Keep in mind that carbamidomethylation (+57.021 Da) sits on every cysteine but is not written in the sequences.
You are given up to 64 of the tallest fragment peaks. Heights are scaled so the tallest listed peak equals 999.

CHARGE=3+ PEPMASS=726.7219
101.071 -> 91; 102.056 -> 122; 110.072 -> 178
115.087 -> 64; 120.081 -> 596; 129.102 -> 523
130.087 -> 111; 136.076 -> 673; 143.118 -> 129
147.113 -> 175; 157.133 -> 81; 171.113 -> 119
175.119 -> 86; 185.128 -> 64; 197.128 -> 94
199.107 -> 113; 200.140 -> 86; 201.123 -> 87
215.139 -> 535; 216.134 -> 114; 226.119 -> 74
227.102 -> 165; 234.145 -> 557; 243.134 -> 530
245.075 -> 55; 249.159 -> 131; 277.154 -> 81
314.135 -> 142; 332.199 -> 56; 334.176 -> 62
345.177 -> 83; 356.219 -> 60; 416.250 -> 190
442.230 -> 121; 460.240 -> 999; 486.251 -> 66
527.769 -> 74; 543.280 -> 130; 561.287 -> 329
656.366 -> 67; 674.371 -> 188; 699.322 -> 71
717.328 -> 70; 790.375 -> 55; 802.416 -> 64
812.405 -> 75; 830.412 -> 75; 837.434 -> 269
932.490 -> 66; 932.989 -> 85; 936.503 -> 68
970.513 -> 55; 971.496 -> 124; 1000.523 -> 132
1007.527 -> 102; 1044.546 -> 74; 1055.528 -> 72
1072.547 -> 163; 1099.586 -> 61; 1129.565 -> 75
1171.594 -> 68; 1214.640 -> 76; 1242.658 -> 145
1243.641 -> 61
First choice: LEICALRDTVAVYLTPESK, 99%
Formula: C96H160N24O31S
Mass error: +1.7 ppm
Bond coverage: 11 of 18
Species: Homo sapiens
Residues whose order the peaks leave open: L1-E2, C4-D8, V10-A11, P16-E17
Explained peaks: Imm-E at 102.056 | y1-H2O at 129.102 | y1-NH3 at 130.087 | Imm-Y at 136.076 | int(VA-CO) at 143.118 | y1 at 147.113 | int(AL-CO) at 157.133 | int(VA) at 171.113 | int(AL) at 185.128 | int(TP) at 199.107 | int(TV) at 201.123 | a2 at 215.139 | y2-H2O at 216.134 | int(PE) at 227.102 | y2 at 234.145 | b2 at 243.134 | int(YL-CO) at 249.159 | int(YL) at 277.154 | int(PES) at 314.135 | int(AVY) at 334.176 | y3-H2O at 345.177 | b3 at 356.219 | y4-H2O at 442.230 | y4 at 460.240 | b8^2 at 486.251 | b9-H2O^2 at 527.769 | y5-H2O at 543.280 | y5 at 561.287 | y6-H2O at 656.366 | y6 at 674.371 | y7 at 837.434 | y8 at 936.503 | b8 at 971.496 | a9 at 1044.546 | b9 at 1072.547 | b11 at 1242.658

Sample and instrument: Origin (species): Homo sapiens. Experimental condition: material: fibroblast cells; treatment: interleukin 1-beta; extract: nuclear protein fraction; method: data-dependent LC-MS/MS, Q Exactive, label-free. Proteolysis: trypsin. Which fragmentation method? HCD.